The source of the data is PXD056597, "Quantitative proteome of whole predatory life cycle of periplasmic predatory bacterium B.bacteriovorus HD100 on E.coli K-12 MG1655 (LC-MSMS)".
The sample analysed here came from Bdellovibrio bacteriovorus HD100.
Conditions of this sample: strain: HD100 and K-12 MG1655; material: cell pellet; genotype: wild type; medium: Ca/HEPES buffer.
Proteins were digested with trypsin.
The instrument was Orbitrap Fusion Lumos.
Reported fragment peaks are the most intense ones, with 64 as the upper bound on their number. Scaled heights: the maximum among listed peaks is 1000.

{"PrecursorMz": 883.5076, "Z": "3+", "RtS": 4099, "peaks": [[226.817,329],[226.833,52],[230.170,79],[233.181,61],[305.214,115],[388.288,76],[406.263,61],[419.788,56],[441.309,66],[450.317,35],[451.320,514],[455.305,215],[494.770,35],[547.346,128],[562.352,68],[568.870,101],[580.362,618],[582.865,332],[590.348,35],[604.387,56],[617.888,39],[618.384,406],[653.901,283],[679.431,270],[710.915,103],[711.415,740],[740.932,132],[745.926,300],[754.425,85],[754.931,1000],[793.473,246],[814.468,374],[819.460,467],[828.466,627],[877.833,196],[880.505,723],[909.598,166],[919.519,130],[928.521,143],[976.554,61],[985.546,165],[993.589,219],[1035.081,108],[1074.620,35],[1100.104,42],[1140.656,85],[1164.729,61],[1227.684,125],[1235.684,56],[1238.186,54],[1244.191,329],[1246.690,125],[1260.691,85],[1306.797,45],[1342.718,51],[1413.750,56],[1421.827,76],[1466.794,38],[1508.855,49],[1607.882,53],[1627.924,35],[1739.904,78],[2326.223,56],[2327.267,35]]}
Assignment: (tmtpro)-TK(tmtpro)APSAAADSFISNVEK(tmtpro) - 0.99
Modifications: a TMTpro tag on the N-terminus, a TMTpro tag on K2 and a TMTpro tag on K17
Elemental formula: C99[13C]21H197N23[15N]6O36
Calculated mass: 2647.5003 Da
Precursor error: +0.3 ppm
Matched intensity: 78%
Bonds covered: 15 of 16
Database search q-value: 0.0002
Organism: Bdellovibrio bacteriovorus
Stretches of unproven order: P4-S5
Fragment annotation: intact tag at 305.214; b(1)+ at 406.263; b(2)++ at 419.788; y(1)+ at 451.320; b(3)++ at 455.305; b(5)++ at 547.346; y(2)-H2O+ at 562.352; y(2)+ at 580.362; b(6)++ at 582.865; b(7)++ at 618.384; b(8)++ at 653.901; y(3)+ at 679.431; b(9)++ at 711.415; b(10)-H2O++ at 745.926; b(10)++ at 754.931; y(4)+ at 793.473; b(11)-H2O++ at 819.460; b(11)++ at 828.466; precursor-NH3+++ at 877.833; y(5)+ at 880.505; b(3)+ at 909.598; b(13)-H2O++ at 919.519; b(13)++ at 928.521; y(6)-NH3+ at 976.554; b(14)++ at 985.546; y(6)+ at 993.589; b(15)++ at 1035.081; y(7)+ at 1140.656; b(6)+ at 1164.729; y(8)+ at 1227.684; b(8)+ at 1306.797; y(9)+ at 1342.718; y(10)+ at 1413.750; b(9)+ at 1421.827; b(10)+ at 1508.855; y(14)+ at 1739.904